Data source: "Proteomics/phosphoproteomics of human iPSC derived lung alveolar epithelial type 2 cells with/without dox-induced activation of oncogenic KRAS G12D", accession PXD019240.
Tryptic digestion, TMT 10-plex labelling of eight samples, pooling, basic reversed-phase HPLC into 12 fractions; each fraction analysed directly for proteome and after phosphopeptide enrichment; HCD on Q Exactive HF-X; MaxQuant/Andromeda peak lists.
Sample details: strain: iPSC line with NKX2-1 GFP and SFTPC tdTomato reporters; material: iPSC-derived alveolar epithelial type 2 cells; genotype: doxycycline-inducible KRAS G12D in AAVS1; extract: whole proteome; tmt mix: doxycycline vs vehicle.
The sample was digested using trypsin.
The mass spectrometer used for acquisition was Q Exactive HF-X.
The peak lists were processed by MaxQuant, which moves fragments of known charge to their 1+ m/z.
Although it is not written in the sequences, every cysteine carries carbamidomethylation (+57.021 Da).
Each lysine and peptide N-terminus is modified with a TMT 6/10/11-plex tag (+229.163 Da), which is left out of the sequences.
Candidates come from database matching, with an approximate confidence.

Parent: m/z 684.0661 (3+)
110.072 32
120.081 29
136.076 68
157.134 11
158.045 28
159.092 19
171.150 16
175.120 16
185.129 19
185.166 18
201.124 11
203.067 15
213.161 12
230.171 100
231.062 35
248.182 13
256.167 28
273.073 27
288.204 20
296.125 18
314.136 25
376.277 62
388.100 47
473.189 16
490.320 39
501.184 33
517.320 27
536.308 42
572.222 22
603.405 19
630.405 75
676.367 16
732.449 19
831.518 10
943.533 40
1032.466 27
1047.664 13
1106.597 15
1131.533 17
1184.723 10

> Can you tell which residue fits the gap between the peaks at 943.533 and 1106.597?
Between the peaks lies a gap of 163.064, matching tyrosine (Y), for which the residue mass is 163.063.

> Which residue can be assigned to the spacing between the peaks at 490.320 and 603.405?
A residue mass of 113.084, that of leucine or isoleucine (L/I), matches the observed gap of 113.085.

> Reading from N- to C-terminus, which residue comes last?
Lysine, symbol K.

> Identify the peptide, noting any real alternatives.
{"SSLLPTDYLVEINK": "99%"}

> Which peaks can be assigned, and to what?
136.076 Imm-Y, 230.171 tag ion, 296.125 internal PTD-H2O, 314.136 internal PTD, 376.277 y1, 490.320 y2, 517.320 b3, 603.405 y3, 630.405 b4, 732.449 y4, 831.518 y5, 943.533 b7, 1106.597 b8

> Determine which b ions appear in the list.
b3, b4, b7 and b8.

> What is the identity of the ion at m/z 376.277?
That peak, m/z 376.277, is y1: the last residue (K), charge 1+.

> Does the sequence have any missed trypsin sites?
Zero missed sites.

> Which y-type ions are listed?
y1, y2, y3, y4 and y5.